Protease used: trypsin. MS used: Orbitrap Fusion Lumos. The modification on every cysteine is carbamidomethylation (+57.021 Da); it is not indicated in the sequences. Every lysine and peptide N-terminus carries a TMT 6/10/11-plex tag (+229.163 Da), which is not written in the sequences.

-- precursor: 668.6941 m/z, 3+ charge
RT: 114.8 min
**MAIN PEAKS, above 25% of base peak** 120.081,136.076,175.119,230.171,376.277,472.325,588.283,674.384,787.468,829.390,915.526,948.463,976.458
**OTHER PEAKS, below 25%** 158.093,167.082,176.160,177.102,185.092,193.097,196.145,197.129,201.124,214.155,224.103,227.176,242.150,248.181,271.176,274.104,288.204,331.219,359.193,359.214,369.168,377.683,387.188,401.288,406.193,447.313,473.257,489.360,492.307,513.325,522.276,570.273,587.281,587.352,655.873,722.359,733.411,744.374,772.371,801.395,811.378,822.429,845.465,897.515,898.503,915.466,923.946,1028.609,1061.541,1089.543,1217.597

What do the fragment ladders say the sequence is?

The precursor's neutral mass is 2003.060 Da, given m/z 668.6941 and charge 3+.

y fragments, read from the C-terminus, starting with one water and one proton (19.018):
y1 175.119: +156.101 = R
y2 288.204: +113.085 = L/I
y3 401.288: +113.084 = L/I
y4 472.325: +71.037 = A
y5 587.352: +115.027 = D
y6 674.384: +87.032 = S
y7 787.468: +113.084 = L/I
y8 915.526: +128.058 = Q
y9 1028.609: +113.083 = L/I
The whole peptide (MH+) lies 975.46 above the last y ion, matching a gap, left open

b-ion series, N-terminus onward, starting at 1.007 (a proton):
b1 359.214: +358.207 = E with the terminal +229.16
b2 473.257: +114.043 = N
b3 588.283: +115.026 = D
b5 772.371: +184.088 = a gap that fits P + S (order open)
b6 829.390: +57.019 = G
b7 976.458: +147.068 = F
b8 1089.543: +113.085 = L/I
b9 1217.597: +128.054 = Q

Result: END<184.088>GFLQLSDALLR, incomplete where a mass is shown. Each L may be isoleucine.

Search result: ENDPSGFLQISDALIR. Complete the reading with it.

The gap of 184.088 is PS, calculated 184.085.
Calculated mass 2003.053 Da; observed 2003.060 Da.

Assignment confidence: 99%
What each peak is:
120.081	immonium F
158.093	y1-NH3
167.082	internal-PS-H2O
175.119	y1
185.092	internal-PS
201.124	internal-IS
214.155	internal-LQ-CO
227.176	internal-LI
230.171	whole tag
242.150	internal-LQ
271.176	y2-NH3
274.104	internal-SDA
288.204	y2
331.219	a1
359.214	b1
387.188	internal-ISDA
401.288	y3
472.325	y4
473.257	b2
570.273	b3-H2O
587.352	y5
588.283	b3
674.384	y6
744.374	a5
772.371	b5
787.468	y7
801.395	a6
811.378	b6-H2O
829.390	b6
897.515	y8-H2O
898.503	y8-NH3
915.526	y8
948.463	a7
976.458	b7
1028.609	y9
1061.541	a8
1089.543	b8
1217.597	b9